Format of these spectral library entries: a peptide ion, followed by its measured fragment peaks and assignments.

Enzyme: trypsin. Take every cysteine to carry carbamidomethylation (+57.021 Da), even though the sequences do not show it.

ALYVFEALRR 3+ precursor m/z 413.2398
102.0551  3 imm(E)
110.0713  7
112.0871  5 imm(R-NH3)
119.0490  3
120.0808  30 imm(F)
129.1021  16
130.0649  3
130.0862  4
136.0755  61 imm(Y)
143.1176  6
147.1124  5
157.1333  62 a2
158.0921  3 y1-NH3
159.0914  4
171.1124  4
173.1280  2
175.1186  36 y1
178.0859  4
185.1281  16 b2
185.1644  2
187.1437  7
197.1280  3
199.1800  3
201.1227  3
215.1386  4
215.8457  3
219.1488  6
229.1180  3
235.1436  37 internal YV-CO
243.1335  10
249.1226  4 internal FE-CO
249.1591  5 internal LY-CO
258.1736  10 y4 2+
263.1382  12 internal YV
268.1649  3
272.1748  6
277.1175  4 internal FE
277.1539  2 internal LY
296.1596  4 internal EAL-H2O
300.1543  2
314.1703  7 internal EAL
322.6941  3 y5 2+
348.1548  3 internal FEA
385.2539  3
396.2287  33 y6 2+
421.2545  5
445.7629  37 y7 2+
453.1539  3
498.3132  7 y4-NH3
515.3405  5 y4
527.2943  100 y8 2+
568.3229  3
583.8351  10 y9 2+
617.3397  4
627.3548  9 y5-NH3
635.3480  4
644.3829  4 y5
731.4191  4
749.4283  3
774.4236  20 y6-NH3
791.4497  10 y6
873.4900  4 y7-NH3
879.4699  3
897.4808  4
Conf.: secure, 99%

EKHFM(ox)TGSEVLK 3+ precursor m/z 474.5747
102.0552  15 a1
110.0714  24 imm(H)
120.0808  35 imm(F)
129.1022  100 y1-H2O
130.0862  56 y1-NH3
131.0814  11
133.0607  14
136.0755  14
143.1176  21
147.1126  88 y1
159.0760  15
173.1285  16
175.1189  20
196.1441  19
197.1280  22
201.1230  13
204.1345  15
214.1546  16
215.1388  10
215.5328  14
215.5455  13
224.1390  10
231.1242  17
234.1447  15
240.1336  13 b2-H2O
242.1856  11 y2-H2O
260.1967  30 y2
274.1028  13 internal GSE
304.1525  48
316.1496  12 internal SEV
359.1812  11
359.2646  12 y3
373.1714  12 internal GSEV
375.2350  12
377.1930  12 b3-H2O
381.1833  11
441.2339  12
447.2366  10
462.5671  12
465.2588  50
468.5688  17 p-H2O 3+
505.2583  17 y9-H2O 2+
514.2180  10
521.2814  13
523.2204  14 b9-H2O 2+
524.2620  14 b4-H2O
532.2290  11 b9 2+
563.3148  19
575.3390  12 y5
596.3021  10
597.3067  15
606.3091  25
607.3112  35
632.3611  34 y6
662.3816  18
673.3384  25
704.3554  24
705.3729  21
706.3792  30
733.4094  31 y7
779.3708  12
791.4254  15
1045.4351  17 b9-H2O
1063.4493  12 b9
Conf.: secure, 99%